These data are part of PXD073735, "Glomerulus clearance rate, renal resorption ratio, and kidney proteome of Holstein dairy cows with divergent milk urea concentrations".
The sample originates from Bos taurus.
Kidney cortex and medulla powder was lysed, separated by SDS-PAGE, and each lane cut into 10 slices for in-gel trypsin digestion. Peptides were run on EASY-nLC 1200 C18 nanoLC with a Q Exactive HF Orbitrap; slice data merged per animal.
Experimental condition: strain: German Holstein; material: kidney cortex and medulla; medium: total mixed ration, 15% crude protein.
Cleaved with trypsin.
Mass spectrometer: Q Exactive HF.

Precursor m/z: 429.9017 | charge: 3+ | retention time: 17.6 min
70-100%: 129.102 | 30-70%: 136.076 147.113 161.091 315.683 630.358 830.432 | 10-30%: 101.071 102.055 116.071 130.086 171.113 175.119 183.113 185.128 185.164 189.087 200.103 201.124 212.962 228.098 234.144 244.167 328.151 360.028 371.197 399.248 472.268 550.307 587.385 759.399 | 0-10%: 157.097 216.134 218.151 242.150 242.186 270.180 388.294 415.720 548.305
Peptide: TSGVIAEPETKR
Est. probability: 0.99
Modifications: none
Molecular formula: C54H94N16O20
Precursor error: +0.2 ppm
Cleavages seen: 6 of 11
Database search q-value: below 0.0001
From protein: Protein phosphatase Mn(2+)-dependent 1K (PPM1K, Q2PC20)
Protein positions: 271-282
Taxon: Bos taurus
Precursor neutral mass: 1286.683 Da
Residues whose order the peaks leave open: T1-S2, G3-V4, P8-K11
Fragment assignments:
630.36 y5
161.09 a2
830.43 y7
315.68 y5++
189.09 b2
175.12 y1
371.20 y6-H2O++
102.06 Imm-E
759.40 y6
228.10 b3-H2O
328.15 PET internal
472.27 y8++
550.31 y10++
270.18 GVI internal
415.72 y7++